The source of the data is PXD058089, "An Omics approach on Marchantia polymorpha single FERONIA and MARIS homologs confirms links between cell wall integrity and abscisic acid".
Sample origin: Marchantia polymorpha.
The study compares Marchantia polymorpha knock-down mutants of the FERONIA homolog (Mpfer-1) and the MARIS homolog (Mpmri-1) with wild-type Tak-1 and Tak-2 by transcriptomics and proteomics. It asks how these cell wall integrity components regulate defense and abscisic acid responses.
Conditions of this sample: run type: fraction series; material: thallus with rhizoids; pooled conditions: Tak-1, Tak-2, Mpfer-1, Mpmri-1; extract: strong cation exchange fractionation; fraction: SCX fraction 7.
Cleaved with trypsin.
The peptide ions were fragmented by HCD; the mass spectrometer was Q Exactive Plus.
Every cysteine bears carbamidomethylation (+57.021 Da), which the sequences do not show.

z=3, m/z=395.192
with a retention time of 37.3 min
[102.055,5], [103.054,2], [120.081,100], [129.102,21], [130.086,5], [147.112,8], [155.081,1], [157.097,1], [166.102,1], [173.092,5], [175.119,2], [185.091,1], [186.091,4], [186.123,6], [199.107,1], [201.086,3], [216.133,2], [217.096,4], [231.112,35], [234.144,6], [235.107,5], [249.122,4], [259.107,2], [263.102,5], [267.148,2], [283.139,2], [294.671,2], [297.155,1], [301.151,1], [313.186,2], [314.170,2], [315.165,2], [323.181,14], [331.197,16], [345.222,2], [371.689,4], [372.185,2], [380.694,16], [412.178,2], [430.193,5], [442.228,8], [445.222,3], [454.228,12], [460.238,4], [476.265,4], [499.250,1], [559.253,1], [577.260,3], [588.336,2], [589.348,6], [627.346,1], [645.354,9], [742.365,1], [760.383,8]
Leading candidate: EFFDGKEPSK [secure]
Elemental formula: C54H78N12O18
Bonds covered: 8 of 9
Species: Marchantia polymorpha
Neutral mass: 1182.554 Da
Ion assignments:
ion	m/z
a1	102.055
imm. F	120.081
y1-H2O	129.102
y1-NH3	130.086
y1	147.112
y3-H2O++	157.097
y3++	166.102
int. PS	185.091
int. GK	186.123
y2-H2O	216.133
y2	234.144
int. FD-CO	235.107
a2	249.122
b2-H2O	259.107
int. FD	263.102
y5++	294.671
int. GKE-H2O	297.155
int. DGK	301.151
y3-H2O	313.186
y3-NH3	314.170
int. GKE	315.165
y6++	323.181
y3	331.197
y7-H2O++	371.689
y7-NH3++	372.185
y7++	380.694
int. DGKE	430.193
y4-H2O	442.228
y8-H2O++	445.222
y8++	454.228
y4	460.238
y5	588.336
y6-H2O	627.346
y6	645.354
y7-H2O	742.365
y7	760.383